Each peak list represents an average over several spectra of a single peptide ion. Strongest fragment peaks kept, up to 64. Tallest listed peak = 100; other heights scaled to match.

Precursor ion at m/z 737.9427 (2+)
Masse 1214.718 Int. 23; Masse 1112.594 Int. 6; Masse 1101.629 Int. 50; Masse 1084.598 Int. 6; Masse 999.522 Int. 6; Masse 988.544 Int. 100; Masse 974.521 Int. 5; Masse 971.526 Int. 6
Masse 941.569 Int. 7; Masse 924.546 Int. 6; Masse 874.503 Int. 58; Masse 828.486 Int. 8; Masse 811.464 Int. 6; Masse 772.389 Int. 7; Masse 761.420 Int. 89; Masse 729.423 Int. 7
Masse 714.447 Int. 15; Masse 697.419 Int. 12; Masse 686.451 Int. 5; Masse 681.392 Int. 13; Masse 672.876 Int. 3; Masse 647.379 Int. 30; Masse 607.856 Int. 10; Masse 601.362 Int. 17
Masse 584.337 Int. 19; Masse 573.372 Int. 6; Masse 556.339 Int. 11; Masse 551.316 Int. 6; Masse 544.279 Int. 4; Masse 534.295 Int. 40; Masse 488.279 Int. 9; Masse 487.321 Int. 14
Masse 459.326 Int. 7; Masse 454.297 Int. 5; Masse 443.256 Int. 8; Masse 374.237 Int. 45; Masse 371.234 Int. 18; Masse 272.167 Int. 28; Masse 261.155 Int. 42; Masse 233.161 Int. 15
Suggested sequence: LFLLNLNIYVPR, probability 0.99
Calculated monoisotopic mass: 1473.8708 Da; Intensity explained: 94%; Order not fixed by the main ion series: P11-R12
Fragment ions: y8 (988.544), y6 (761.420), y7 (874.503), y9 (1101.629), b3 (374.237), b2 (261.155), y4 (534.295), y5 (647.379), y2 (272.167), y10 (1214.718), b5-NH3 (584.337), y3 (371.234), b5 (601.362), b6 (714.447), a2 (233.161), b4 (487.321), y11++ (681.392), b6-NH3 (697.419), y10++ (607.856), int FLLN (488.279), b7 (828.486), b8 (941.569), p-NH3++ (729.423), a4 (459.326), y9++ (551.316), a5 (573.372), b7-NH3 (811.464), b8-NH3 (924.546), y9-NH3 (1084.598), y8-NH3 (971.526), int LLNL (454.297), a6 (686.451), y11-NH3++ (672.876)

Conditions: Organism(s): Zea mays. The peptide ions were fragmented by CID.